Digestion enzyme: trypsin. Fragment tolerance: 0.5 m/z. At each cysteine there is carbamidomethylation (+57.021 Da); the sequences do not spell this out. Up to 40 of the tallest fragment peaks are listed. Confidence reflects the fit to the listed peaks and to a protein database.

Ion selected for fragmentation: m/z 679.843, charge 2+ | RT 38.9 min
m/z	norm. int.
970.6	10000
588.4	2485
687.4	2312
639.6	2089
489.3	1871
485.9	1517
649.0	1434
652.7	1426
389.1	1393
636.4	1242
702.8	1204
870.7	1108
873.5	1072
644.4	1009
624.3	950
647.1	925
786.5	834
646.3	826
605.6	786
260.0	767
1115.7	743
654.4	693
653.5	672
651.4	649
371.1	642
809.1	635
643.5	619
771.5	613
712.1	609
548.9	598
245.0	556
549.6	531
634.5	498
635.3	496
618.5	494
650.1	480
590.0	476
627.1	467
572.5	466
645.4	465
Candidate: SGDEPSVVVNEVK
ID confidence: 0.99
Close rivals: nothing close
Mods: none
Calculated mass: 1357.6725 Da
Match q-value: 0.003
Observed mass: 1357.671 Da
Specificity: one end was not made by the enzyme
Residues whose order the peaks leave open: G2-D3, N10-K13
Interpreted peaks: 260.0 = b3; 371.1 = b4-H2O; 389.1 = b4; 485.9 = y9(2+); 489.3 = y4; 588.4 = y5; 636.4 = y12(2+); 687.4 = y6; 771.5 = b8; 786.5 = y7; 873.5 = y8; 970.6 = y9